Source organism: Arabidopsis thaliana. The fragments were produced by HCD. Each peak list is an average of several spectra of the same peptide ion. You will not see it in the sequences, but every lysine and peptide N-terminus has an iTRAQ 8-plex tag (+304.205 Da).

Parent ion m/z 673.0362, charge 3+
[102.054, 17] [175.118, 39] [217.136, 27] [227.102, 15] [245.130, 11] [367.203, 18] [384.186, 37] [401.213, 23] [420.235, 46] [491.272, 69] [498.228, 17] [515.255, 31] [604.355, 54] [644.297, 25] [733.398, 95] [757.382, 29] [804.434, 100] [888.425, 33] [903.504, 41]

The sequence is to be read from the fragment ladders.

The 3+ precursor ion, m/z 673.0362, has neutral mass 2016.087 Da.

y ladder, read from the C-terminal end, beginning with water plus a proton (19.018):
y1 175.118: +156.100 = R
y3 401.213: +226.095 = tentatively E + P, order unknown
y4 515.255: +114.042 = N
y5 644.297: +129.042 = E
y6 757.382: +113.085 = L/I
y7 888.425: +131.043 = M
Between the last y ion and the whole peptide (MH+): 1128.67 = an unassigned stretch

b series | from N-terminus | start H+ (1.007):
b1 420.235: +419.228 = D with the terminal +304.21
b2 491.272: +71.037 = A
b3 604.355: +113.083 = L/I
b4 733.398: +129.043 = E
b5 804.434: +71.036 = A
b6 903.504: +99.070 = V

Joining the ladders at b 903.504 and y 888.425: 226.17 = a gap consistent with L/I + L/I

These singly charged ions give only part of the sequence: DALEAV[gap 226.17]MLEN[gap 226.095]R. Each L may be isoleucine.

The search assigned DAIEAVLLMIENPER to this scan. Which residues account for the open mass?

Gap 226.17 -> LL (226.168)
Gap 226.095 -> PE (226.095)
Calculated mass 2016.087 Da; observed 2016.087 Da.

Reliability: 0.99
Annotated peaks: 102.05 immonium E, 175.12 y1, 217.14 internal LM-CO, 227.10 internal PE, 245.13 internal LM, 384.19 y3-NH3, 401.21 y3, 420.24 b1, 491.27 b2, 498.23 y4-NH3, 515.26 y4, 604.36 b3, 644.30 y5, 733.40 b4, 757.38 y6, 804.43 b5, 888.43 y7, 903.50 b6